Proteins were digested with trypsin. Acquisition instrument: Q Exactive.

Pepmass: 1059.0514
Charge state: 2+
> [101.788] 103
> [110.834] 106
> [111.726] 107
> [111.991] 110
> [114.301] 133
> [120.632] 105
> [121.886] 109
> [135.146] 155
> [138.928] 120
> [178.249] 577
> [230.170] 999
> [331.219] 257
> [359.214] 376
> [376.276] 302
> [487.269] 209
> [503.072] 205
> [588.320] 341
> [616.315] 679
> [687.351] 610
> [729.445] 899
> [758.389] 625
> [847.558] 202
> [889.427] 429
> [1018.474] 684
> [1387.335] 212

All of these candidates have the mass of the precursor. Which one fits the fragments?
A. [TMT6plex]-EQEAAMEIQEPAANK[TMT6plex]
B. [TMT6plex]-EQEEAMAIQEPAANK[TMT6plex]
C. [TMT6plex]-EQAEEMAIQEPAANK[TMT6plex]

The answer is A, [TMT6plex]-EQEAAMEIQEPAANK[TMT6plex]. Matching b and y ions: 9 for A, 6 for B and 6 for C.

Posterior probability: 99%
Annotation: {"230.170": "tag ion", "331.219": "a1", "359.214": "b1", "376.276": "y1", "487.269": "b2", "588.320": "a3", "616.315": "b3", "687.351": "b4", "729.445": "y5", "758.389": "b5", "889.427": "b6", "1018.474": "b7"}